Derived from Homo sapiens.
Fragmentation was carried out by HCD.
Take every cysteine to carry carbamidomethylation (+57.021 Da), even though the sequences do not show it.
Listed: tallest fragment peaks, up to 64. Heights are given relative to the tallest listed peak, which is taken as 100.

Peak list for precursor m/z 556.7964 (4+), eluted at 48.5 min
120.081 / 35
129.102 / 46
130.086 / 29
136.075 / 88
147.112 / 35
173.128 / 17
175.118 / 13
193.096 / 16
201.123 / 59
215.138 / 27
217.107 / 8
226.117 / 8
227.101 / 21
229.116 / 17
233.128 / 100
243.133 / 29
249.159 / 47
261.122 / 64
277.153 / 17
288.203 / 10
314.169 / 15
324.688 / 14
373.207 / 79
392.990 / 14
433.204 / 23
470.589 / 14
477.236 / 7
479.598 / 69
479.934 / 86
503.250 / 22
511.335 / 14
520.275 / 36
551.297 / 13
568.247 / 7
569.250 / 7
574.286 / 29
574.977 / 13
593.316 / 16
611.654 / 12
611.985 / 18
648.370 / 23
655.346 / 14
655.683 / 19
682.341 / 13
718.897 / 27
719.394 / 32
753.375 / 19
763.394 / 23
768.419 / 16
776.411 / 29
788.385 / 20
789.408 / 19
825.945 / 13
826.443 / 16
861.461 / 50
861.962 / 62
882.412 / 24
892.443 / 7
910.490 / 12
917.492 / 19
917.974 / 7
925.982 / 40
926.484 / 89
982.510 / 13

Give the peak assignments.
y1 +K = 147.112 | y3 +PE = 373.207 | y4 +F = 520.275 | y5 +K = 648.370 | y5++ = 324.688 | y6 +D = 763.394 | y11++ = 718.897 | y11+++ = 479.598 | y12++ +D = 776.411 | y13++ +V = 825.945 | y14++ +A = 861.461 | y15++ +E = 925.982 | y16+++ +L = 655.346 | b2 +PY = 261.122 | b4 +LE = 503.250 | b5 +A = 574.286 | b7 +VD = 788.385 | b10++ +IRQ = 593.316 | b15++ = 926.484 | y1-H2O = 129.102 | y1-NH3 = 130.086 | b15-NH3++ = 917.974 | a2 = 233.128 | DI-CO internal = 201.123 | LE-CO internal = 215.138 | PE internal = 227.101 | DI internal = 229.116 | LE internal = 243.133 | YL-CO internal = 249.159 | YL internal = 277.153 | LEA internal = 314.169 | YLEA internal = 477.236 | IRQI internal = 511.335 | imm. F = 120.081 | imm. Y = 136.075 | y11+++ isotope = 479.934 | y16+++ isotope = 655.683 | y11++ isotope = 719.394 | y13++ isotope = 826.443 | y14++ isotope = 861.962

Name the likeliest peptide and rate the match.
PYLEAVDIRQIYDKFPEK 0.99

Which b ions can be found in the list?
b2, b4, b5, b7, b10 and b15.

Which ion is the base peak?
The ion at m/z 233.128 is a2, corresponding to the first 2 residues (PY), charge 1+, minus CO.

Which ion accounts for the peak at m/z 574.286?
That's b5 at m/z 574.286, in other words the first 5 residues (PYLEA), charge 1+.

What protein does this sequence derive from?
Transcriptional enhancer factor TEF-3 (TEAD4, Q15561), residues 260 to 277.